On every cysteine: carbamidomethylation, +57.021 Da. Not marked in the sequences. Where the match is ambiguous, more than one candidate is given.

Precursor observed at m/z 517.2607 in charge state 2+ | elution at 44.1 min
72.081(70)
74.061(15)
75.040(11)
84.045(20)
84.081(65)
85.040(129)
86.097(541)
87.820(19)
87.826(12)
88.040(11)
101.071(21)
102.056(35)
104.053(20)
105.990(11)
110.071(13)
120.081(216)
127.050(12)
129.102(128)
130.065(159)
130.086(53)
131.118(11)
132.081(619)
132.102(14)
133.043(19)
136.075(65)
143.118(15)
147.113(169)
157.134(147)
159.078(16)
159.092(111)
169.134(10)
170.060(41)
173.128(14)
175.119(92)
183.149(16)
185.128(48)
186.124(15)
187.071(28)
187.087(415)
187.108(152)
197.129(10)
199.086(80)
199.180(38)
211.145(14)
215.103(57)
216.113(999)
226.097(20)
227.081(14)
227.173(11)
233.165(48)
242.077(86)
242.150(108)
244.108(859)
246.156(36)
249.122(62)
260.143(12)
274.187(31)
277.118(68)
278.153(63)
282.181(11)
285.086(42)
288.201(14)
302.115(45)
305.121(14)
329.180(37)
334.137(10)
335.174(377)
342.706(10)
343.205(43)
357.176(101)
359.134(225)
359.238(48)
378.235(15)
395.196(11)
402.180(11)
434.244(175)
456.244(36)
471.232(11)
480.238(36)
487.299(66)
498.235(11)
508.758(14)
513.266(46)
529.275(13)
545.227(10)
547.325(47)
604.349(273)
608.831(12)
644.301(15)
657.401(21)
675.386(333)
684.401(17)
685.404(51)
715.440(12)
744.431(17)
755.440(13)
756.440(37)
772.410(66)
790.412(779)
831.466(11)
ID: GWDAGLVGMK [near certain]
Calculated monoisotopic mass: 1032.5063 Da; Bond coverage: 8 of 9; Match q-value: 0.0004; Precursor neutral mass: 1032.507 Da; Residues whose order the peaks leave open: G1-W2
Fragment ions: a2 216.113; b2 244.108; y8 790.412; imm L/I 86.097; y3 335.174; y7 675.386; y6 604.349; b3 359.134; y4 434.244; y1 147.113; y1-H2O 129.102; imm W 159.092; int. AGL 242.150; int. DAGL 357.176; imm V 72.081; imm K-NH3 84.081; y2 278.153; y1-NH3 130.086; y5 547.325; int. WD 302.115; y9-NH3++ 480.238; int. DA 187.071; imm M 104.053; b2-H2O 226.097; int. DA-CO 159.078; y2-H2O 260.143; imm D 88.040

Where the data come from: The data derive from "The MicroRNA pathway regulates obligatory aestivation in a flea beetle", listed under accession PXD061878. The sample analysed here came from Psylliodes chrysocephalus. Recorded for this sample: material: whole body, adult females (pool of 4). Digest: trypsin. The fragmentation method was HCD, and the measurements were made on Q Exactive.